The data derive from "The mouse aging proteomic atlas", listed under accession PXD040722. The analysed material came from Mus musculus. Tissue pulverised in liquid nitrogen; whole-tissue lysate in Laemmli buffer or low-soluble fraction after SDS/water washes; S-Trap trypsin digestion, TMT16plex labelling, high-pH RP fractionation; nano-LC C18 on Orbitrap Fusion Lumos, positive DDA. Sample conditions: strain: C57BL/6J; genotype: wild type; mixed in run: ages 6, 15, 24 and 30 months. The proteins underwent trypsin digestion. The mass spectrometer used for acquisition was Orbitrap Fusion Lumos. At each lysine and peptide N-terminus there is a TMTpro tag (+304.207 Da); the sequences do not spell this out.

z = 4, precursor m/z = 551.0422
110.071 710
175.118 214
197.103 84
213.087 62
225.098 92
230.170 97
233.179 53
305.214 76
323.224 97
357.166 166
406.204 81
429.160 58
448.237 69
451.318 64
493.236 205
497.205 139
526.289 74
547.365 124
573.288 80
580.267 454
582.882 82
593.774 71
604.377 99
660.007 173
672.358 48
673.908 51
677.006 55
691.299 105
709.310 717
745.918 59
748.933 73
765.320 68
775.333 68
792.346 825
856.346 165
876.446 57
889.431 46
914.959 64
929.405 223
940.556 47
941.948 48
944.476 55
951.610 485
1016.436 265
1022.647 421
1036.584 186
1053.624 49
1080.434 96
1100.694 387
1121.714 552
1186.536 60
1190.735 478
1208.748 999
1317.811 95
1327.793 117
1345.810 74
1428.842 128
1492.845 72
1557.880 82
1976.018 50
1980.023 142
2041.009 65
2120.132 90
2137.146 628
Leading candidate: KVDAVSHM[Oxidation]ESSGSSR
Probability: 0.99
Formula: C78[13C]14H155N23[15N]4O32S
Intensity explained: 68%
Backbone bonds with an ion: 10 of 14
From protein: Nascent polypeptide-associated complex subunit alpha, muscle-specific form (Naca, P70670)
Organism: Mus musculus
Interpreted peaks: 175.118 (y1), 406.204 (y4), 493.236 (y5), 580.267 (y6), 709.310 (y7), 856.346 (y8), 497.205 (y9++), 1080.434 (y10), 951.610 (b3), 1022.647 (b4), 1121.714 (b5), 1208.748 (b6), 1345.810 (b7), 1492.845 (b8), 691.299 (y7-H2O), 792.346 (y8-CH4SO), 929.405 (y9-CH4SO), 1016.436 (y10-CH4SO), 1186.536 (y12-CH4SO), 1190.735 (b6-H2O), 1327.793 (b7-H2O), 1428.842 (b8-CH4SO), 1557.880 (b9-CH4SO), 1317.811 (a7), 197.103 (int. SH-CO), 225.098 (int. SH), 110.071 (Imm-H), 305.214 (tag ion)